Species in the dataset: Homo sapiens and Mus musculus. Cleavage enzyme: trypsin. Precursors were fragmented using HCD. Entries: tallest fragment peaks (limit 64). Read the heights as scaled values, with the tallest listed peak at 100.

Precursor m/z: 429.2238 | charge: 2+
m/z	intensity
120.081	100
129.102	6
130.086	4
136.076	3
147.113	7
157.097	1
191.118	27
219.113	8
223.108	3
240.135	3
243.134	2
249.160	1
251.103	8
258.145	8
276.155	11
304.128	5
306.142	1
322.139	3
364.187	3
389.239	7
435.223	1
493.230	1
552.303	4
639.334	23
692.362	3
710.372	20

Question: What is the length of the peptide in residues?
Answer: 7 amino acid residues.

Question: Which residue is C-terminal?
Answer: It is lysine (K).

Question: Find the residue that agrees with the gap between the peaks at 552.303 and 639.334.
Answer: Taking the difference yields 87.031, in agreement with serine (S), residue mass 87.032.

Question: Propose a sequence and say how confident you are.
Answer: FASYIEK
Confidence: confident, 99%

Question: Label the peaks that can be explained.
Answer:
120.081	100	F immonium
129.102	6	y1-H2O
130.086	4	y1-NH3
136.076	3	Y immonium
147.113	7	y1
157.097	1	n/a
191.118	27	a2
219.113	8	b2
223.108	3	internal SY-CO
240.135	3	n/a
243.134	2	internal IE
249.160	1	n/a
251.103	8	internal SY
258.145	8	y2-H2O
276.155	11	y2
304.128	5	internal ASY-H2O
306.142	1	b3
322.139	3	internal ASY
364.187	3	internal SYI
389.239	7	y3
435.223	1	internal ASYI
493.230	1	internal SYIE
552.303	4	y4
639.334	23	y5
692.362	3	y6-H2O
710.372	20	y6

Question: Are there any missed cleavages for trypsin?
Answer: No missed cleavages.

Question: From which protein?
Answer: Glial fibrillary acidic protein (GFAP, P14136, Homo sapiens), residues 80 to 86; it is shared, with other genes numbering 1.

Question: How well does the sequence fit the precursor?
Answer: The calculated m/z is 429.2238, so the error is 0.0 ppm.